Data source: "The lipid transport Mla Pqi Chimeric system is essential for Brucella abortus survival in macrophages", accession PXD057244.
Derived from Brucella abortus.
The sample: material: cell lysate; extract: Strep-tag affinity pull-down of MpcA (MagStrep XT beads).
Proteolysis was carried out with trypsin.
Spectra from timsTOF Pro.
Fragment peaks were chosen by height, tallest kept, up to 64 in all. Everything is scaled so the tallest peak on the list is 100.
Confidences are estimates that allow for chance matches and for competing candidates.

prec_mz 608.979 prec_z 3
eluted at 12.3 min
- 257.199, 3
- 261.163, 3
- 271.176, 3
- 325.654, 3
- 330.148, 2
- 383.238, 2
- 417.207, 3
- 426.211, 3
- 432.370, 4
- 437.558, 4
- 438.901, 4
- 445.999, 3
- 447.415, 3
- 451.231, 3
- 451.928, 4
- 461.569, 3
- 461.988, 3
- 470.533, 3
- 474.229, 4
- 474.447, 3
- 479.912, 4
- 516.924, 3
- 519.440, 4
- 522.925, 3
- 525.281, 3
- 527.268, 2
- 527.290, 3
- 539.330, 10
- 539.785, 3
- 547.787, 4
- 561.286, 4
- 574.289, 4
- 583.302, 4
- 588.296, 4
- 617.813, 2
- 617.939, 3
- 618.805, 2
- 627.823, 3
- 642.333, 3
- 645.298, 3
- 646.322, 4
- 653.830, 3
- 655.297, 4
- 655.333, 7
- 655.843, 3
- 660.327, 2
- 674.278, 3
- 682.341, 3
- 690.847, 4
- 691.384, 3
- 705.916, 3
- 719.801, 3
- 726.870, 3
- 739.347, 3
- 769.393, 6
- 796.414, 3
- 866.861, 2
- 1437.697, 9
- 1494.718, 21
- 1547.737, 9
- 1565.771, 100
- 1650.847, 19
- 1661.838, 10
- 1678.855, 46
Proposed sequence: KKPNAPANDASASGAGGAIQ
P(correct): 0.99
Elemental formula: C75H125N25O28; Matched intensity: 67%; Backbone bonds with an ion: 10 of 19; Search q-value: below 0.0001; Source protein: Hypothetical protease (BruAb2_0203, Q579N7); Position in protein: 464-483; Organism: Brucella abortus; Neutral mass: 1823.915 Da; Residues the ladder does not order: P3-A5, P6-S11, S13-G14
Explained peaks: y8 (660.327) | b2 (257.199) | b5 (539.330) | b11(2+) (547.787) | b12(2+) (583.302) | b14(2+) (655.333) | b15(2+) (690.847) | b16 (1437.697) | b17 (1494.718) | b18 (1565.771) | b19 (1678.855) | y8-H2O (642.333) | b5-H2O(2+) (261.163) | b12-H2O(2+) (574.289) | b13-H2O(2+) (617.813) | b14-H2O(2+) (646.322) | b15-NH3(2+) (682.341) | b17-NH3(2+) (739.347) | b18-H2O (1547.737) | b19-NH3 (1661.838) | a19 (1650.847) | internal PNAPA (451.231)